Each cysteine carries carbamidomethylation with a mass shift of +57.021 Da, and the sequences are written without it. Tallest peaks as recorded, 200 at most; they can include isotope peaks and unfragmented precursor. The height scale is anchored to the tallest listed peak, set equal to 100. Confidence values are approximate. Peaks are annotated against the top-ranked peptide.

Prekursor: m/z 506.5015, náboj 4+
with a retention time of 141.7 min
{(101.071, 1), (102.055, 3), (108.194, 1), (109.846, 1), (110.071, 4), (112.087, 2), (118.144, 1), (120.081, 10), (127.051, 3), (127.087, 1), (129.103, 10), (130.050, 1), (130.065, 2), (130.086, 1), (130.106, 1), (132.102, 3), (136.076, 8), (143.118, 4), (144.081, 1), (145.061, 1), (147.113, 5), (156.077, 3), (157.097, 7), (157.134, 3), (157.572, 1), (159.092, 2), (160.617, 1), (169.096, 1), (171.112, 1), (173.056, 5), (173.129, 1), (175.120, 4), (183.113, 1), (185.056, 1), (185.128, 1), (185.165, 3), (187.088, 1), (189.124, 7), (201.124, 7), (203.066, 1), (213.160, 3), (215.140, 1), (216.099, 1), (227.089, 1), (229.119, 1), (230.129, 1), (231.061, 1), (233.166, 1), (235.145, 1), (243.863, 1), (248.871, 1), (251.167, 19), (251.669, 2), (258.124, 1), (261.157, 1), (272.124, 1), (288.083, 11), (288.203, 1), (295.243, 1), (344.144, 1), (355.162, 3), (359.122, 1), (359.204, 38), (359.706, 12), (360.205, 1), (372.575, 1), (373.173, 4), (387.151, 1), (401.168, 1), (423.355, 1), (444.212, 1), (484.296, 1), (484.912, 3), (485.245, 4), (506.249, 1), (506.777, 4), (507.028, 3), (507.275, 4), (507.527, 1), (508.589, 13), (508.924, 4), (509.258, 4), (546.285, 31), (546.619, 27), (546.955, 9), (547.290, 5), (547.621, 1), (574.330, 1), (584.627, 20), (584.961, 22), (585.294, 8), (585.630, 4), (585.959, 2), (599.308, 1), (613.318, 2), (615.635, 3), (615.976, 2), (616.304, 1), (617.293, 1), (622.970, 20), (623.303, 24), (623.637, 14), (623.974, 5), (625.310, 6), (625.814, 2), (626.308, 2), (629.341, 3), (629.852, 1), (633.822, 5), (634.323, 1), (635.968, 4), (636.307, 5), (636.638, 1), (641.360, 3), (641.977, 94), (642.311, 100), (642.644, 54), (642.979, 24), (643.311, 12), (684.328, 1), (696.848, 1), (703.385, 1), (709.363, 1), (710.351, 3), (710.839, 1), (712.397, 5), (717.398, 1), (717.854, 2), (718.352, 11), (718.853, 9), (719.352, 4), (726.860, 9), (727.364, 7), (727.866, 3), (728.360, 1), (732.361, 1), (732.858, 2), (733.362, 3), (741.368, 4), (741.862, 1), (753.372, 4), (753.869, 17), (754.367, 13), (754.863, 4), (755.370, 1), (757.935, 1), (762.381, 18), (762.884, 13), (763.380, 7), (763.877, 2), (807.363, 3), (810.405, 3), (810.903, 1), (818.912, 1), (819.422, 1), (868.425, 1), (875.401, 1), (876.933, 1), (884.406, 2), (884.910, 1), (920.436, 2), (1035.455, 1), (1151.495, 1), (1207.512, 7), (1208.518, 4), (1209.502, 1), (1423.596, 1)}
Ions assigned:
- 102.055: E immonium
- 112.087: R-NH3 immonium
- 120.081: F immonium
- 129.103: a2+
- 145.061: int(GD-CO)
- 157.097: b2+
- 157.134: int(IA-CO)
- 159.092: W immonium
- 173.056: int(GD)
- 175.120: y1+
- 185.056: int(DS-H2O)
- 185.128: int(IA)
- 201.124: int(DI-CO)
- 203.066: int(DS)
- 229.119: int(DI)
- 230.129: int(AW-CO)
- 231.061: int(DD)
- 251.167: y4++
- 251.669: y4++ iso1
- 258.124: int(AW)
- 272.124: b3+
- 288.083: int(GDD)
- 288.203: y2+
- 344.144: int(DDI)
- 359.204: y6++
- 359.706: y6++ iso1
- 360.205: y6++ iso2
- 387.151: b4+
- 401.168: int(GDDI)
- 484.296: y4-NH3+
- 484.912: y11+++
- 485.245: y11+++ iso1
- 508.589: y12+++
- 508.924: y12+++ iso1
- 509.258: y12+++ iso2
- 546.285: y13+++
- 546.619: y13+++ iso1
- 546.955: y13+++ iso2
- 547.290: y13+++ iso3
- 584.627: y14+++
- 584.961: y14+++ iso1
- 585.294: y14+++ iso2
- 585.630: y14+++ iso3
- 622.970: y15+++
- 623.303: y15+++ iso1
- 623.637: y15+++ iso2
- 623.974: y15+++ iso3
- 625.310: y10-NH3++
- 625.814: y10-NH3++ iso1
- 633.822: y10++
- 634.323: y10++ iso1
- 641.977: y16+++
- 642.311: y16+++ iso1
- 642.644: y16+++ iso2
- 642.979: y16+++ iso3
- 717.398: y6+
- 717.854: y11-H2O++
- 718.352: y11-NH3++
- 718.853: y11-NH3++ iso1
- 719.352: y11-NH3++ iso2
- 726.860: y11++
- 727.364: y11++ iso1
- 727.866: y11++ iso2
- 753.372: y12-H2O++
- 753.869: y12-NH3++
- 754.367: y12-NH3++ iso1
- 754.863: y12-NH3++ iso2
- 755.370: y12-NH3++ iso3
- 762.381: y12++
- 762.884: y12++ iso1
- 763.380: y12++ iso2
- 763.877: y12++ iso3
- 810.405: y13-NH3++
- 810.903: y13-NH3++ iso1
Assignment: VGDDIAWMRFDSEGRLR, very strong
Monoisotopic mass: 2021.9741 Da
Explained intensity: 81%
Backbone bonds with an ion: 11 of 16
From protein: Phosphoenolpyruvate carboxykinase [GTP], mitochondrial (PCK2, Q16822)
Order not fixed by the main ion series: M8-D11, S12-E13, G14-R15

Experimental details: Organism of origin: Homo sapiens. MS2 fragmentation method: HCD.